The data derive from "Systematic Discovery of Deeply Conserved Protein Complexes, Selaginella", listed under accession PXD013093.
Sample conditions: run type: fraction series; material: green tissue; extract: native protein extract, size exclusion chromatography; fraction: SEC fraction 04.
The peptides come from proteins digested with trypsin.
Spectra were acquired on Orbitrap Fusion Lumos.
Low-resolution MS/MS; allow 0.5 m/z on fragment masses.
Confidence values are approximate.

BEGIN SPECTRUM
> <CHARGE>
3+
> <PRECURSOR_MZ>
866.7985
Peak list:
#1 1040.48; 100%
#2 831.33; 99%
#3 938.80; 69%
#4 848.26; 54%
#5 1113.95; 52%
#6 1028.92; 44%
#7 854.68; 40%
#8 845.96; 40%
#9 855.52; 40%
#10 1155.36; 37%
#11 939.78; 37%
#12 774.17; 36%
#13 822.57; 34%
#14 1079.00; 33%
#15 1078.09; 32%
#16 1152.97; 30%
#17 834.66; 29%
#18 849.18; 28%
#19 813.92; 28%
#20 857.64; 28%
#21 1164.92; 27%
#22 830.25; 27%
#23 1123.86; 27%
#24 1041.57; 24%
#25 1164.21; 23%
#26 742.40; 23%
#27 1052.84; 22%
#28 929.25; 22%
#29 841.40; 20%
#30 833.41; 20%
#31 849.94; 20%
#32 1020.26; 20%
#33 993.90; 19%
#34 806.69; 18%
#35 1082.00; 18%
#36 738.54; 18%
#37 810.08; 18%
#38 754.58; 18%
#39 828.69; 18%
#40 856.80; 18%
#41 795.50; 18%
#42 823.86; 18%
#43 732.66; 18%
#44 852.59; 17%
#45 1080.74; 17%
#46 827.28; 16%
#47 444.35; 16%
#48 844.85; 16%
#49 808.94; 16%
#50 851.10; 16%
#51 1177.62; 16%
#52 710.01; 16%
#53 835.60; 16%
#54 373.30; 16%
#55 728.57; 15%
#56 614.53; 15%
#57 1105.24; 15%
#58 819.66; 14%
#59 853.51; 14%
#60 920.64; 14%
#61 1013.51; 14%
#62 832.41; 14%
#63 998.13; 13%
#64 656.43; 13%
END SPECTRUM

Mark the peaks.
373.30: y3 +TPR, 444.35: y4 +A, 614.53: y6 +AV, 742.40: y7 +Q, 841.40: y8 +V, 938.80: y9 +P, 1079.00: y20++, 728.57: b6, 1080.74: b10, 738.54: b13++ +TFM[+15.9949], 774.17: b14++ +A, 831.33: b15++ +N, 929.25: b17++ +PV, 1028.92: b19++ +QA, 1078.09: b20++ +V, 1113.95: b21++ +A, 1164.21: b22++ +T, 939.78: y9 isotope

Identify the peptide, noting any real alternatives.
IDLTERPGVVTFM[+15.9949]ANPVQAVATPR
Confidence in the match: high, 99%

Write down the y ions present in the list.
y3, y4, y6, y7, y8, y9 and y20.

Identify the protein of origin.
p-coumaroyl shikimate/quinate 3'-hydroxylase (C3'H1-2, D8SCG3), residues 494 to 517.

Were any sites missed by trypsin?
No site was missed.

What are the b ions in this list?
b6, b10, b13, b14, b15, b17, b19, b20, b21 and b22.